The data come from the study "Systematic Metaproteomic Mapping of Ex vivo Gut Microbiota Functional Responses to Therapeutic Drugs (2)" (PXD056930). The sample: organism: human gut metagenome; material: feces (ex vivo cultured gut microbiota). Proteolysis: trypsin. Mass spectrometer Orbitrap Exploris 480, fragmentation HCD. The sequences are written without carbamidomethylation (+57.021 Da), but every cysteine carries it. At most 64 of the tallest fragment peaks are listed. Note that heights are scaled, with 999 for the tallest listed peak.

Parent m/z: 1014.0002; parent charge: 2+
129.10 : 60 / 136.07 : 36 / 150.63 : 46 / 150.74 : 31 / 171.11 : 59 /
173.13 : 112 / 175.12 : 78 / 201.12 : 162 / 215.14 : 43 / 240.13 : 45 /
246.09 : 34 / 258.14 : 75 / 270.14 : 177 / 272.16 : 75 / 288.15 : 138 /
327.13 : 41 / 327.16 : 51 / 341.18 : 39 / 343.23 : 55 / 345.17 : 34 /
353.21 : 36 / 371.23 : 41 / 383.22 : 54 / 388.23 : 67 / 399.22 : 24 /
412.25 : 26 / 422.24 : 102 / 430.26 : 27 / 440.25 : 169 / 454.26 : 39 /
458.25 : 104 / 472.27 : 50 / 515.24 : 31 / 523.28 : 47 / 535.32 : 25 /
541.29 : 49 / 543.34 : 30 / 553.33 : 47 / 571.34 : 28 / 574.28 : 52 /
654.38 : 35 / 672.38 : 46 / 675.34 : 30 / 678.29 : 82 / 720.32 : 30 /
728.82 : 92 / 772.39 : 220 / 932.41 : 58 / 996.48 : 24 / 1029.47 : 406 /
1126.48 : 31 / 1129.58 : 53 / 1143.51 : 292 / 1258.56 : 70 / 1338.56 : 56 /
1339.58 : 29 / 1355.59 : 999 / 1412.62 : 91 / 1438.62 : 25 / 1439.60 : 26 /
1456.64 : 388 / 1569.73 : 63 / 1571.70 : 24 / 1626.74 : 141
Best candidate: SLSLGITPDNPCPTGEVNR
Posterior probability: 99%
Alternative assignments: none
Modified residues: only the fixed ones
Elemental formula: C84H139N25O31S
Precursor error: +3.4 ppm
Intensity explained: 81%
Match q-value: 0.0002
Measured neutral mass: 2025.986 Da
Order not fixed by the main ion series: S1-L2, P8-D9, G15-E16, V17-N18
Fragment assignments: 171.11 = internal-LG, 173.13 = a(2), 175.12 = y(1), 201.12 = b(2), 215.14 = internal-IT, 240.13 = internal-SLG-H2O, 258.14 = internal-SLG, 270.14 = b(3)-H2O, 272.16 = internal-GIT, 288.15 = b(3), 327.13 = internal-PDN, 371.23 = internal-LSLG, 383.22 = b(4)-H2O, 388.23 = y(3), 430.26 = a(5), 440.25 = b(5)-H2O, 458.25 = b(5), 515.24 = y(9) 2+, 543.34 = a(6), 553.33 = b(6)-H2O, 571.34 = b(6), 574.28 = y(5), 654.38 = b(7)-H2O, 672.38 = b(7), 675.34 = y(6), 678.29 = y(12) 2+, 728.82 = y(13) 2+, 772.39 = y(7), 932.41 = y(8), 1029.47 = y(9), 1126.48 = y(10)-NH3, 1143.51 = y(10), 1338.56 = y(12)-NH3, 1355.59 = y(12), 1438.62 = y(13)-H2O, 1439.60 = y(13)-NH3, 1456.64 = y(13), 1569.73 = y(14), 1626.74 = y(15)